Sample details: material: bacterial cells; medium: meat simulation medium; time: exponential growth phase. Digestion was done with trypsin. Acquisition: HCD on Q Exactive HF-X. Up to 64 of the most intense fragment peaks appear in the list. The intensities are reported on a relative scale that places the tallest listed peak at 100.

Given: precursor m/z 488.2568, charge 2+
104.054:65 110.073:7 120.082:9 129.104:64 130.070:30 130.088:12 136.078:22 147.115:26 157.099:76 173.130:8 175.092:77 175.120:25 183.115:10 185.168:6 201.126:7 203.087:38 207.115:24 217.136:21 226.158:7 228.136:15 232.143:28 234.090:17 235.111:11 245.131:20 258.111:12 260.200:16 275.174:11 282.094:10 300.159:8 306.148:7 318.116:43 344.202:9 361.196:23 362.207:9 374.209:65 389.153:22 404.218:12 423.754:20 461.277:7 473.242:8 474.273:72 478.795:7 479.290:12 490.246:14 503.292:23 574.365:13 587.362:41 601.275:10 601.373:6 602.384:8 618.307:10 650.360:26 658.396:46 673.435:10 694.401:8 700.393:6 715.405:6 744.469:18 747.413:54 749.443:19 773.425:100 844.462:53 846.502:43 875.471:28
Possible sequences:
- MADAIIEGR (0.99)
Modified residues: none
Theoretical neutral mass: 974.4855 Da
Intensity explained: 41%
Cleavages seen: 7 of 8
Neutral mass: 974.499 Da
Fragment assignments:
104.054 65 immonium M
110.073 7 unknown
120.082 9 unknown
129.104 64 unknown
130.070 30 unknown
130.088 12 unknown
136.078 22 unknown
147.115 26 unknown
157.099 76 unknown
173.130 8 unknown
175.092 77 a2
175.120 25 y1
183.115 10 unknown
185.168 6 unknown
201.126 7 unknown
203.087 38 b2
207.115 24 unknown
217.136 21 unknown
226.158 7 unknown
228.136 15 unknown
232.143 28 y2
234.090 17 unknown
235.111 11 unknown
245.131 20 unknown
258.111 12 internal-ADA
260.200 16 unknown
275.174 11 unknown
282.094 10 unknown
300.159 8 internal-DAI
306.148 7 unknown
318.116 43 b3
344.202 9 unknown
361.196 23 unknown
362.207 9 unknown
374.209 65 unknown
389.153 22 b4
404.218 12 unknown
423.754 20 unknown
461.277 7 unknown
473.242 8 unknown
474.273 72 y4
478.795 7 unknown
479.290 12 unknown
490.246 14 unknown
503.292 23 unknown
574.365 13 unknown
587.362 41 y5
601.275 10 unknown
601.373 6 unknown
602.384 8 unknown
618.307 10 unknown
650.360 26 unknown
658.396 46 y6
673.435 10 unknown
694.401 8 unknown
700.393 6 unknown
715.405 6 unknown
744.469 18 unknown
747.413 54 unknown
749.443 19 unknown
773.425 100 y7
844.462 53 y8
846.502 43 unknown
875.471 28 unknown
Further peaks fit a co-eluting peptide: VGAPFVEGAK (2+), giving y1 147.115, b2 157.099, b3 228.136, y3 275.174, y4 404.218, y5 503.292, y6 650.360, y7 747.413, y9 875.471